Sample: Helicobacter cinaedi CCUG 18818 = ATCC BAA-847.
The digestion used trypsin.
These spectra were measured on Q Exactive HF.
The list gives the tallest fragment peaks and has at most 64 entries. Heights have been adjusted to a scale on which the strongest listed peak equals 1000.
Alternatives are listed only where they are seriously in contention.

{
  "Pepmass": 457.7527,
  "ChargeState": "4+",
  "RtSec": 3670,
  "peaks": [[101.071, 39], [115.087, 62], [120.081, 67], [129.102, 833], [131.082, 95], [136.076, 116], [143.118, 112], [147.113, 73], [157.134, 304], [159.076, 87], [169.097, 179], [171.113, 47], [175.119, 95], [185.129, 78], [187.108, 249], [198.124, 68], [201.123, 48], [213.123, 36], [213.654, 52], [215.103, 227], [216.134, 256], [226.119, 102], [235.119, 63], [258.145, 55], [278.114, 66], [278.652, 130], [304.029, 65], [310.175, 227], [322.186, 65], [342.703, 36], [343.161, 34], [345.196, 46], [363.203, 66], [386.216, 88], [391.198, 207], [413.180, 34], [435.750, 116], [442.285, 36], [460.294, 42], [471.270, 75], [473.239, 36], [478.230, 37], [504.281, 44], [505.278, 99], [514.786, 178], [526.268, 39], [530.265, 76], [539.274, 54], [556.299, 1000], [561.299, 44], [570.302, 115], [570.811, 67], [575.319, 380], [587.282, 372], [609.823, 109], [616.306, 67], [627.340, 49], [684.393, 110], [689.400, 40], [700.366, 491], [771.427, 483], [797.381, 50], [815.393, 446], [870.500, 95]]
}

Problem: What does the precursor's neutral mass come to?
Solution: The expression (m/z − 1.00728) × 4 evaluates to 1826.982 Da.

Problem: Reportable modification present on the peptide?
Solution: Nope.

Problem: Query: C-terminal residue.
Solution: Arginine [R].

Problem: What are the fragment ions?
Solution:
- y1 +R, 175.119
- y2 +F, 322.186
- y4 +PH, 556.299
- y4^2+, 278.652
- y5 +K, 684.393
- y5^2+, 342.703
- y6 +S, 771.427
- y6^2+, 386.216
- y7 +V, 870.500
- y7^2+, 435.750
- y8^2+ +A, 471.270
- y9^2+ +S, 514.786
- y11^2+ +PQ, 627.340
- b2 +AL, 185.129
- b4 +KF, 460.294
- b5 +D, 575.319
- y4-17, 539.274
- y10-17^2+, 570.302
- b4-18, 442.285
- a2, 157.134
- internal SAV, 258.145
- internal KFD, 391.198
- internal LKFD, 504.281
- immonium Q, 101.071
- immonium F, 120.081

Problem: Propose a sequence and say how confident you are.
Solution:
1. ALKFDPQSAVSKPHFR 0.99

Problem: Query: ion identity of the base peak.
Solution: The ion y4 accounts for m/z 556.299: the last 4 residues (PHFR), charge 1+.